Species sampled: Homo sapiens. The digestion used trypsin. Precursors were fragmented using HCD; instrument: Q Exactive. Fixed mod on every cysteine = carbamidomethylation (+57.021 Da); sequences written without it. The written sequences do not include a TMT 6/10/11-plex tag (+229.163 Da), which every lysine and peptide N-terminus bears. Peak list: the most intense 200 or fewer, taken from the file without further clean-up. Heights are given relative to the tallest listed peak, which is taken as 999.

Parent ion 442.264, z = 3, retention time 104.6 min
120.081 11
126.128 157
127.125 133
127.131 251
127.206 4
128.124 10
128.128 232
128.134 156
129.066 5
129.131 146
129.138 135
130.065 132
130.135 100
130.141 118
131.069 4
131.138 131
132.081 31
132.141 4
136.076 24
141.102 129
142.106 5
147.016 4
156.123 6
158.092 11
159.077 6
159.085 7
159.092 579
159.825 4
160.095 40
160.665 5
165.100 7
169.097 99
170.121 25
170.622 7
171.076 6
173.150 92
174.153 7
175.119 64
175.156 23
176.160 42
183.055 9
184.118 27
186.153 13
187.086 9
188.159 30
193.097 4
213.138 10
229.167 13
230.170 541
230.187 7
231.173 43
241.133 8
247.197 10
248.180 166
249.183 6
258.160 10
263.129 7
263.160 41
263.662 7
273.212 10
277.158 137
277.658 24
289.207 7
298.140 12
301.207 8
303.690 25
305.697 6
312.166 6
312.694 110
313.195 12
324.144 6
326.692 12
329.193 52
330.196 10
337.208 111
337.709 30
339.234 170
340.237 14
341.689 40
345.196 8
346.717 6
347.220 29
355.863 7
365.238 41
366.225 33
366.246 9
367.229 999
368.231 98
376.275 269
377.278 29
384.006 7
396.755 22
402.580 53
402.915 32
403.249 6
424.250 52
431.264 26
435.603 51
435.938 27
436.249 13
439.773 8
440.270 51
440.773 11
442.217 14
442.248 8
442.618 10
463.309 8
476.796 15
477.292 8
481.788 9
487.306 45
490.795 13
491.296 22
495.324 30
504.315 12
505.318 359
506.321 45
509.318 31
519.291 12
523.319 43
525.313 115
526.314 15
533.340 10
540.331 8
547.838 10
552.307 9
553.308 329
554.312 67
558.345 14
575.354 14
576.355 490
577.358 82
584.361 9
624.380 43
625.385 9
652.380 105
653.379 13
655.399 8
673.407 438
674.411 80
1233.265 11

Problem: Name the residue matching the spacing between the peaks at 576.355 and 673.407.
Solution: Between the peaks lies a gap of 97.052, matching proline (P), for which the residue mass is 97.053.

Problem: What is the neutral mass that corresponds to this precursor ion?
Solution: Mass (neutral) 1323.770 Da, computed as (m/z − 1.00728) × 3.

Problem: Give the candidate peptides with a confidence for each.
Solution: HWVPAEK, probability 99%

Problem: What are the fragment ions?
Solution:
376.275	y1
505.318	y2
576.355	y3
673.407	y4
337.208	y4^2+
367.229	b1
184.118	b1^2+
553.308	b2
277.158	b2^2+
652.380	b3
326.692	b3^2+
487.306	y2-18
558.345	y3-18
655.399	y4-18
339.234	a1
525.313	a2
624.380	a3
141.102	int PA-28
169.097	int PA
298.140	int PAE
159.092	imm W
230.170	cleaved tag
126.128	tag reporter
127.125	tag reporter
127.131	tag reporter
128.124	tag reporter
128.128	tag reporter
128.134	tag reporter
129.131	tag reporter
129.138	tag reporter
130.135	tag reporter
130.141	tag reporter
131.138	tag reporter
132.141	tag reporter isotope
142.106	int PA-28 isotope
160.095	imm W isotope
231.173	cleaved tag isotope
277.658	b2^2+ isotope
337.709	y4^2+ isotope
340.237	a1 isotope
368.231	b1 isotope
377.278	y1 isotope
506.321	y2 isotope
526.314	a2 isotope
554.312	b2 isotope
577.358	y3 isotope
625.385	a3 isotope
653.379	b3 isotope
674.411	y4 isotope

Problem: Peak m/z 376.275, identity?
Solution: The m/z 376.275 peak is y1, meaning the last residue (K), charge 1+.

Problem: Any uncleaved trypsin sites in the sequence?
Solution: None.

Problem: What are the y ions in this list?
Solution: y1, y2, y3 and y4.

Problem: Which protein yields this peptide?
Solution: Dysferlin (DYSF, O75923), residues 1026 to 1032.